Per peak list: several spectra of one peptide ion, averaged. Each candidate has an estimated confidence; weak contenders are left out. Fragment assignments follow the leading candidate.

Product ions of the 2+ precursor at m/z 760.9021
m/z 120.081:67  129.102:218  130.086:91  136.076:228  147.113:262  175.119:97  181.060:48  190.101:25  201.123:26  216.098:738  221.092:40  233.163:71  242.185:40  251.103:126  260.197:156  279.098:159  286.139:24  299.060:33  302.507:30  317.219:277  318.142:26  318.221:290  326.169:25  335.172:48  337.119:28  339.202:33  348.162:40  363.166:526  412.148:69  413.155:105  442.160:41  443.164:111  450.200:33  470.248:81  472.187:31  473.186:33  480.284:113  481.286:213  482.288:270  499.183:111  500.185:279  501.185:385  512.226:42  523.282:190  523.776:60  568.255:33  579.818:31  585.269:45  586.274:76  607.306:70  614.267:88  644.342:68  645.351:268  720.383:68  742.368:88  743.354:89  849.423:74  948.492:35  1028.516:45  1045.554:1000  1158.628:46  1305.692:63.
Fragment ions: 175.119 (y1); 470.248 (y4); 607.306 (y5); 720.383 (y6); 849.423 (y7); 948.492 (y8); 1045.554 (y9); 523.282 (y9^2+); 1158.628 (y10); 579.818 (y10^2+); 1305.692 (y11); 216.098 (b2); 363.166 (b3); 1028.516 (y9-17); 644.342 (y11-18^2+); 335.172 (a3); 326.169 (internal PVE); 120.081 (Imm-F); 523.776 (y9^2+ isotope)
Match: SQFIPVELHHASR
Reliability: 99%
Alternatives: none close
Modifications: none
Molecular formula: C68H105N21O19
Theoretical neutral mass: 1519.7896 Da
Matched intensity: 41%
Backbone bonds with an ion: 9 of 12
Residues whose order the peaks leave open: S1-Q2, H10-S12

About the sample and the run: Source organism: Escherichia coli. Acquired with HCD fragmentation.